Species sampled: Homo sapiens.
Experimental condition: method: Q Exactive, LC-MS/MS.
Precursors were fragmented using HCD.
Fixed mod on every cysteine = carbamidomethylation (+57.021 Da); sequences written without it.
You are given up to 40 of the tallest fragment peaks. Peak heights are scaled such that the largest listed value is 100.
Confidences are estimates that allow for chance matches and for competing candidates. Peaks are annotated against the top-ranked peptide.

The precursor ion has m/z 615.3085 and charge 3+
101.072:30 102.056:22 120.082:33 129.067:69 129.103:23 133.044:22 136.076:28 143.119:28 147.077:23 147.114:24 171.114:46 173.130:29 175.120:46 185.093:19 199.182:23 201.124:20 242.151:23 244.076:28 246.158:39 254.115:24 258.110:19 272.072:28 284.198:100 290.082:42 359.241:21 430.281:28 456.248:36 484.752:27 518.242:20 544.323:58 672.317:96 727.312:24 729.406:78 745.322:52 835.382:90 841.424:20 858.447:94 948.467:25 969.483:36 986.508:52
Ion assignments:
  175.120 y1 +R
  246.158 y2 +A
  359.241 y3 +L
  430.281 y4 +A
  544.323 y5 +N
  729.406 y7 +NA
  858.447 y8 +E
  986.508 y9 +Q
  290.082 b2 +Q[Deamidated]C
  745.322 b7
  841.424 y8-NH3
  969.483 y9-NH3
  484.752 y9-H2O++
  272.072 b2-H2O
  727.312 b7-H2O
  102.056 a1
  173.130 internal SL-CO
  185.093 internal PS
  201.124 internal SL
  242.151 internal IQ
  258.110 internal QE
  456.248 internal PSSLA
  101.072 imm. Q
  133.044 imm. C(cam)
Best candidate: Q[Deamidated]CPSSLAIQENANALAR
P(correct): 99%
Mods: deamidation on Q1
Molecular formula: C75H126N24O28S
Error: +7.7 ppm
Residues whose order the peaks leave open: Q1-C2, P3-A7, N11-A12